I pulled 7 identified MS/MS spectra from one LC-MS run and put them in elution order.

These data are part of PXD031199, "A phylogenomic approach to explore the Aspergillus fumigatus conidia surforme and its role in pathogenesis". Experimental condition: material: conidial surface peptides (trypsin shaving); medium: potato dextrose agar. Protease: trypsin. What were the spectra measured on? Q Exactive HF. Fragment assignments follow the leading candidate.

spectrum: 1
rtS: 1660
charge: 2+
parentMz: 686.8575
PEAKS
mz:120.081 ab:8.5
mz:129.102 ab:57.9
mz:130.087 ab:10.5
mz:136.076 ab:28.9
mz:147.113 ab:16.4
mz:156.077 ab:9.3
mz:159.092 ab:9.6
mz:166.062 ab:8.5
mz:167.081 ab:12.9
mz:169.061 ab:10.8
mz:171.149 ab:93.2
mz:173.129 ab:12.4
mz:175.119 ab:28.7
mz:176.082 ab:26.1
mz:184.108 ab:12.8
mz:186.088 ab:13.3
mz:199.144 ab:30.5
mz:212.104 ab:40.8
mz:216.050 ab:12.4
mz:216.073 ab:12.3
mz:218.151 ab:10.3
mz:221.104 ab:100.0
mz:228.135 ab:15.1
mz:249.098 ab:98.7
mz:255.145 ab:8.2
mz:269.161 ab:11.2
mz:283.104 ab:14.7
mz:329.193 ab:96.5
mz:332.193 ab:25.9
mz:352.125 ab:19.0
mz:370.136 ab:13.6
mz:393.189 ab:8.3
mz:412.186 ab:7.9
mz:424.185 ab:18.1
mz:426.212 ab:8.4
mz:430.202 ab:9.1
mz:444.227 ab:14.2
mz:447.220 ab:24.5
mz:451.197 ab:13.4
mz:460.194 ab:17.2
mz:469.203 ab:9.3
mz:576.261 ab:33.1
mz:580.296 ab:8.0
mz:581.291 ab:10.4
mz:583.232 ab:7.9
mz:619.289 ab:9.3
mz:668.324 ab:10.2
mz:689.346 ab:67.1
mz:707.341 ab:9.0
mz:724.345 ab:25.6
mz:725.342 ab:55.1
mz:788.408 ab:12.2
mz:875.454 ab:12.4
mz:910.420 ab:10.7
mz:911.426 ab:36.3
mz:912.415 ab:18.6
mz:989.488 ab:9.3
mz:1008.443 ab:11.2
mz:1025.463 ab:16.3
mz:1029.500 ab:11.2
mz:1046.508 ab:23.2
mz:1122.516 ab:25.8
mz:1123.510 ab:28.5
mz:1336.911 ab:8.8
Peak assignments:
| m/z | ion |
|---|---|
| 171.15 | a2 |
| 689.35 | y6 |
| 129.10 | y1-H2O |
| 576.26 | y5 |
| 199.14 | b2 |
| 332.19 | y3 |
| 447.22 | y4 |
| 1046.51 | y10 |
| 147.11 | y1 |
| 875.45 | y8 |
| 788.41 | y7 |
| 130.09 | y1-NH3 |
| 218.15 | y2 |
| 989.49 | y9 |
Putative peptide: VVQGNSVLEDNAK - 0.99
Modifications: none
Precursor error: +0.8 ppm
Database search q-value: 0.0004

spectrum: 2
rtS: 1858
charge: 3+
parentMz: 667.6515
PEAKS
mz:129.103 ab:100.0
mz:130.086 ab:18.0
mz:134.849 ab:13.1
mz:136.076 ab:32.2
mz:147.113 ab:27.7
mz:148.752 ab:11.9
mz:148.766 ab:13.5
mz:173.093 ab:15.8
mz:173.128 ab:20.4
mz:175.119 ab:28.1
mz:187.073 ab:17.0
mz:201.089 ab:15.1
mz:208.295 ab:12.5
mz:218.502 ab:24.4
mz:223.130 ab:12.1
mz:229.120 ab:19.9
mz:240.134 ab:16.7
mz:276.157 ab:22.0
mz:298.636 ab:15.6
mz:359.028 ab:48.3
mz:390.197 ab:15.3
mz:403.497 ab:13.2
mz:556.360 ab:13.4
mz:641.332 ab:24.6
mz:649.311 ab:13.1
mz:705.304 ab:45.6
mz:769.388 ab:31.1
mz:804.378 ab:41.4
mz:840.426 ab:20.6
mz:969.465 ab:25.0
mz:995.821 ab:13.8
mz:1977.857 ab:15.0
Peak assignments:
| m/z | ion |
|---|---|
| 129.10 | y1-H2O |
| 705.30 | y6 |
| 804.38 | y7 |
| 769.39 | b9 |
| 147.11 | y1 |
| 969.47 | b11 |
| 276.16 | y2 |
| 840.43 | b10 |
| 130.09 | y1-NH3 |
| 240.13 | b3-NH3 |
| 390.20 | y3 |
Putative peptide: AKGSAGPAEAEVEVGEENEK - 0.90
Modifications: none
Precursor error: -0.4 ppm
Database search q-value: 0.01

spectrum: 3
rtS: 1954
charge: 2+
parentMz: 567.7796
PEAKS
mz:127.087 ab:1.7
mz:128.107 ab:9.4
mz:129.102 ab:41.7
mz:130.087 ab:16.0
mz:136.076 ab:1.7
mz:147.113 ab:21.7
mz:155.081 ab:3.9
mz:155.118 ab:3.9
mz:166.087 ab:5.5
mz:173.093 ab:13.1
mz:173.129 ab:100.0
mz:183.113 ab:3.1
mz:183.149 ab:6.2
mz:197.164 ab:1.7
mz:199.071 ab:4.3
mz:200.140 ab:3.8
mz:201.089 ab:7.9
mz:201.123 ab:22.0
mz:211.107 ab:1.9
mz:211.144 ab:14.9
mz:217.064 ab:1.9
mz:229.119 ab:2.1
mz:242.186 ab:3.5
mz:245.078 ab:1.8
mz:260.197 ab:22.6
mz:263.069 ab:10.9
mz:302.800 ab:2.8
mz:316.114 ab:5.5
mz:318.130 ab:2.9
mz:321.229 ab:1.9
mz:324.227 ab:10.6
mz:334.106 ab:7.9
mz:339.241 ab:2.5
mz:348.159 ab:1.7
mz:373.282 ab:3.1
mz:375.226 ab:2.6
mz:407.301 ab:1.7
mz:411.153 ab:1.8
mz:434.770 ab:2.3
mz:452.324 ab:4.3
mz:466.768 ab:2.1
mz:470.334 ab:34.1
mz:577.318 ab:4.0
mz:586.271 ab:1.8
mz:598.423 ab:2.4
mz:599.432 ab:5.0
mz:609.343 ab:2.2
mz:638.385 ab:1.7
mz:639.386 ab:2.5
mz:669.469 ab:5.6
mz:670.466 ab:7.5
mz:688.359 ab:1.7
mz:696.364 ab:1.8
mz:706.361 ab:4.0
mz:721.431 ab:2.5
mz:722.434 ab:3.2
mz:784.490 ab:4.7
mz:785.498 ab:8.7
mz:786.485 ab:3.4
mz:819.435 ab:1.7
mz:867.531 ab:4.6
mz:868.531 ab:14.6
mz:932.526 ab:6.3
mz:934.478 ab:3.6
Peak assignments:
| m/z | ion |
|---|---|
| 129.10 | y1-H2O |
| 260.20 | y2 |
| 147.11 | y1 |
| 130.09 | y1-NH3 |
| 173.09 | a2 |
| 201.09 | b2 |
| 316.11 | b3 |
| 706.36 | y6 |
| 577.32 | y5 |
| 934.48 | y8 |
| 242.19 | y2-H2O |
| 318.13 | internal TTD |
| 375.23 | y3 |
| 688.36 | y6-H2O |
| 819.44 | y7 |
Putative peptide: AEDLETTDLK - 0.99
Modifications: none
Precursor error: -0.5 ppm
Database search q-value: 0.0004

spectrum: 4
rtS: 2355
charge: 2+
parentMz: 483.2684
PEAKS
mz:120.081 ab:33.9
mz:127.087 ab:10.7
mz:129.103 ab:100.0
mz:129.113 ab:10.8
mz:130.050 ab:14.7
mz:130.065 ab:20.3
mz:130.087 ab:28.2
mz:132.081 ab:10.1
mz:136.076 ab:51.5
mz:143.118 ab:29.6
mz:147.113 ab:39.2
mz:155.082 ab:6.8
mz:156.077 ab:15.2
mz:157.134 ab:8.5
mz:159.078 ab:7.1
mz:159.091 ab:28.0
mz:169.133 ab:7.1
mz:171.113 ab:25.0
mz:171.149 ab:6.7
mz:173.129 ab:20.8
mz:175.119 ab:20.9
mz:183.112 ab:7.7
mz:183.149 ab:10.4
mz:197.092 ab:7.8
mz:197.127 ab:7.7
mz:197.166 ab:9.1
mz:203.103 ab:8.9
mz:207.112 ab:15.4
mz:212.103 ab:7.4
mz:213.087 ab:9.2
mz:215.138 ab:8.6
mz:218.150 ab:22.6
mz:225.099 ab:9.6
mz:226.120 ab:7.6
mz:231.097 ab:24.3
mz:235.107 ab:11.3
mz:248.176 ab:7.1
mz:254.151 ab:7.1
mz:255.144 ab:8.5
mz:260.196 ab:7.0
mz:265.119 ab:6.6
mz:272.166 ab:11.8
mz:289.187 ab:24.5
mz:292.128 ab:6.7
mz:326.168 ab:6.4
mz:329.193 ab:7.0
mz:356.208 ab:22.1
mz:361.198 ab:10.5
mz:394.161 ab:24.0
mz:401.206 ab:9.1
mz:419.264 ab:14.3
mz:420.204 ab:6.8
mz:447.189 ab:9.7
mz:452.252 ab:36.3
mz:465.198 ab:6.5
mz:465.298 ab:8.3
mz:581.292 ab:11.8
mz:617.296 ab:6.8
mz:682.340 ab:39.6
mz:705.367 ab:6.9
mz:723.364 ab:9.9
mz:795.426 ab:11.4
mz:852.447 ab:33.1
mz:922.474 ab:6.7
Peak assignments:
| m/z | ion |
|---|---|
| 129.10 | y1-H2O |
| 136.08 | immonium Y |
| 682.34 | y6 |
| 147.11 | y1 |
| 452.25 | y4 |
| 852.45 | y8 |
| 143.12 | a2 |
| 130.09 | y1-NH3 |
| 171.11 | b2 |
| 289.19 | y3 |
| 394.16 | internal TEY |
| 218.15 | y2 |
| 581.29 | y5 |
| 795.43 | y7 |
| 401.21 | internal GITE |
| 465.20 | internal TEYA |
Putative peptide: IGITEYAAK - 0.99
Modifications: none
Precursor error: -0.7 ppm
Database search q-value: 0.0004

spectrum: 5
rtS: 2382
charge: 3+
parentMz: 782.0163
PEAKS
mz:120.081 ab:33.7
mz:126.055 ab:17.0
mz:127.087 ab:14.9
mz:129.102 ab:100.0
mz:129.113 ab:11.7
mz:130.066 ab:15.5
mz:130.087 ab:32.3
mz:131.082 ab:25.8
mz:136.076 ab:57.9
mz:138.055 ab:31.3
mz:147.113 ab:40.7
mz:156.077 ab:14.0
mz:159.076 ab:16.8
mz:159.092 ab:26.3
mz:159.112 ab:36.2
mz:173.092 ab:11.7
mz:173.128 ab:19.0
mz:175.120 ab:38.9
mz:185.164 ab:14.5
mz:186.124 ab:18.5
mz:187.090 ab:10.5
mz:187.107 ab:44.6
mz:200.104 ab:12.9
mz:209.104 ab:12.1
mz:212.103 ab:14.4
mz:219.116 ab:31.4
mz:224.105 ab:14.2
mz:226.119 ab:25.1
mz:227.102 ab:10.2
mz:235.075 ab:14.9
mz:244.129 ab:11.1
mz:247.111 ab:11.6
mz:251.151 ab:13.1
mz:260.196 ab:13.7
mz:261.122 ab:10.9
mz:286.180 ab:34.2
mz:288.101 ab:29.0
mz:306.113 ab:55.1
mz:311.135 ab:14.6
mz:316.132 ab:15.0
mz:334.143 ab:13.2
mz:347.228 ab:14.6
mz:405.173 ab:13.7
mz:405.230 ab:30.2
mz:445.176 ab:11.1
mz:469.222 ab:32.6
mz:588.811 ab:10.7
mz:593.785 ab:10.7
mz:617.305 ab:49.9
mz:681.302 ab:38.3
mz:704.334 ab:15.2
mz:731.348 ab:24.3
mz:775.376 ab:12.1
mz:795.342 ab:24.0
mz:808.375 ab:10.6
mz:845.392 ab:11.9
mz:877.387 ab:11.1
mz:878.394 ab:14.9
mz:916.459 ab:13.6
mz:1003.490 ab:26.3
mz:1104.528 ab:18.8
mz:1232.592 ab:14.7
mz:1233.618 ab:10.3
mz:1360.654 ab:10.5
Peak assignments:
| m/z | ion |
|---|---|
| 306.11 | b3 |
| 617.31 | y5-CH4SO |
| 175.12 | y1 |
| 681.30 | y5 |
| 120.08 | immonium F |
| 469.22 | y3 |
| 288.10 | b3-H2O |
| 1003.49 | y9-CH4SO |
| 159.09 | immonium W |
| 131.08 | a2 |
| 731.35 | y6-CH4SO |
| 795.34 | y6 |
| 159.08 | b2 |
| 316.13 | internal SM[+15.9949]V-H2O |
| 405.17 | b4 |
| 916.46 | y8-CH4SO |
| 334.14 | internal SM[+15.9949]V |
| 845.39 | y15-CH4SO++ |
| 129.11 | immonium R |
| 877.39 | y15++ |
| 1360.65 | y12-CH4SO |
Putative peptide: ASM[+15.9949]VWEEAQQTSGKNPDFM[+15.9949]R - 0.90
Modifications: oxidation on M3 and oxidation on M19
Precursor error: +0.5 ppm
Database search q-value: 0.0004

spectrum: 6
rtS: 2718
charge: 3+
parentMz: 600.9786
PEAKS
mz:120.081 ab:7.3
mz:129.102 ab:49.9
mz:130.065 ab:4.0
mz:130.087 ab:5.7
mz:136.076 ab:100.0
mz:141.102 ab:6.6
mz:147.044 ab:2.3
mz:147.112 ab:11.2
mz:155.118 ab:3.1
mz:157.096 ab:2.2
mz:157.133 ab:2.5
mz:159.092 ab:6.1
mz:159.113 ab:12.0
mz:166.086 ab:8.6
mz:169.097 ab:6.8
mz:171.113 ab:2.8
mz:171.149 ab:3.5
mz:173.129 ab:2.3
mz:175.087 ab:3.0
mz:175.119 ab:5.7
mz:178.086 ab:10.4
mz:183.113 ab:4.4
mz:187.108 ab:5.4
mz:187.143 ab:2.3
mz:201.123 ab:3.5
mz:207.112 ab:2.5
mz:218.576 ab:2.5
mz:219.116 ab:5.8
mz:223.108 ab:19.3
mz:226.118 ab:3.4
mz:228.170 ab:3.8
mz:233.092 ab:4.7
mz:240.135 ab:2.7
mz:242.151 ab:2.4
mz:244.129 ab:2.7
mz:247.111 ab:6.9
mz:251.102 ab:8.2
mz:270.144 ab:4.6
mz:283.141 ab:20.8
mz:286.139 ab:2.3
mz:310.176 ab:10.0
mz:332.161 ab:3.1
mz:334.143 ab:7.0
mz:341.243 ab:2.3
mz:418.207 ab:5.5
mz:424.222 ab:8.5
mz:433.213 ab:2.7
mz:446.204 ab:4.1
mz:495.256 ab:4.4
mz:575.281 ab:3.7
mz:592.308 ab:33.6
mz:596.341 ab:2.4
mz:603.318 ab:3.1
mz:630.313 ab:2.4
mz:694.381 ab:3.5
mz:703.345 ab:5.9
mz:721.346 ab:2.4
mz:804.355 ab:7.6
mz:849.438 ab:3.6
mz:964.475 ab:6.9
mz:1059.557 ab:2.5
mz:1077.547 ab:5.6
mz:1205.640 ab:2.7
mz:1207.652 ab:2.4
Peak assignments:
| m/z | ion |
|---|---|
| 136.08 | immonium Y |
| 129.10 | y1-H2O |
| 592.31 | y5 |
| 283.14 | internal PAN |
| 223.11 | a2 |
| 159.11 | internal SV-CO |
| 147.11 | y1 |
| 310.18 | y2 |
| 424.22 | y3 |
| 251.10 | b2 |
| 334.14 | internal SVM[+15.9949] |
| 247.11 | internal VM[+15.9949] |
| 964.48 | y8 |
| 169.10 | internal PA |
| 141.10 | internal PA-CO |
| 703.35 | y6-H2O |
| 219.12 | internal VM[+15.9949]-CO |
| 130.09 | y1-NH3 |
| 1077.55 | y9 |
| 187.11 | internal SV |
| 233.09 | b2-H2O |
| 495.26 | y4 |
| 446.20 | internal PANY |
| 228.17 | internal VK |
| 575.28 | y5-NH3 |
| 849.44 | y7 |
| 332.16 | b3-H2O |
| 603.32 | y10++ |
| 244.13 | internal DK |
| 1205.64 | y10 |
| 433.21 | internal SVM[+15.9949]V |
| 1059.56 | y9-H2O |
| 721.35 | y6 |
Putative peptide: YSVM[+15.9949]VKLDKEPANYK - 0.99
Modifications: oxidation on M4
Precursor error: +0.7 ppm
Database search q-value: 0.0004

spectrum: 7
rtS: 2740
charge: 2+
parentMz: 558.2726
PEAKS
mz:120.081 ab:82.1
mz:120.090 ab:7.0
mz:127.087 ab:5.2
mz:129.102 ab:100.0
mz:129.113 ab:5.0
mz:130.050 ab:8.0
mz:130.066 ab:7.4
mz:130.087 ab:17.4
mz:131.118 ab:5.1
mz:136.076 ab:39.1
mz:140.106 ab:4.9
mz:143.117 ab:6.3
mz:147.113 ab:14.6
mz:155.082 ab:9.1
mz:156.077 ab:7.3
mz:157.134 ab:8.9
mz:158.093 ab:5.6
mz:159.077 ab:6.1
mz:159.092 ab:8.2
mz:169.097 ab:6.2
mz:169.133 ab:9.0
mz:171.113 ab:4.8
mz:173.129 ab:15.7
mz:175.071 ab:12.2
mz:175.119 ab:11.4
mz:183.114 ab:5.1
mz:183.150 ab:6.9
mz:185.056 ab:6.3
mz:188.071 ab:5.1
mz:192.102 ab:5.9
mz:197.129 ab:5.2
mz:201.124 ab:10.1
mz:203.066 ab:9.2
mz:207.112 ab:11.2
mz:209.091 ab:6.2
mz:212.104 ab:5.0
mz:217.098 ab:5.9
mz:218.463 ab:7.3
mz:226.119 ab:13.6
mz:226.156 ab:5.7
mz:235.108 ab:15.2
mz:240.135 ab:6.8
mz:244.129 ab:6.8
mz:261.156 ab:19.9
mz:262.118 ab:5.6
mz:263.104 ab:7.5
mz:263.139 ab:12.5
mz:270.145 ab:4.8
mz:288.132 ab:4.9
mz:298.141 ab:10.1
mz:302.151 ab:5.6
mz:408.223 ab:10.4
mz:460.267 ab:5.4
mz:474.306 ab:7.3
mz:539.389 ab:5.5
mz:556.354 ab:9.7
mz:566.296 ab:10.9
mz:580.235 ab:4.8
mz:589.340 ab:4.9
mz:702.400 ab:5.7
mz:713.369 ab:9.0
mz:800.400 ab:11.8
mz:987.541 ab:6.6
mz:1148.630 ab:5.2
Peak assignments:
| m/z | ion |
|---|---|
| 129.10 | y1-H2O |
| 120.08 | immonium F |
| 261.16 | y2 |
| 130.09 | y1-NH3 |
| 147.11 | y1 |
| 175.07 | a2 |
| 800.40 | y7 |
| 566.30 | y5 |
| 408.22 | y3 |
| 298.14 | b3-H2O |
| 203.07 | b2 |
| 713.37 | y6 |
| 244.13 | y2-NH3 |
| 185.06 | b2-H2O |
Putative peptide: DSLSFGTFNK - 0.99
Modifications: none
Precursor error: +1.0 ppm
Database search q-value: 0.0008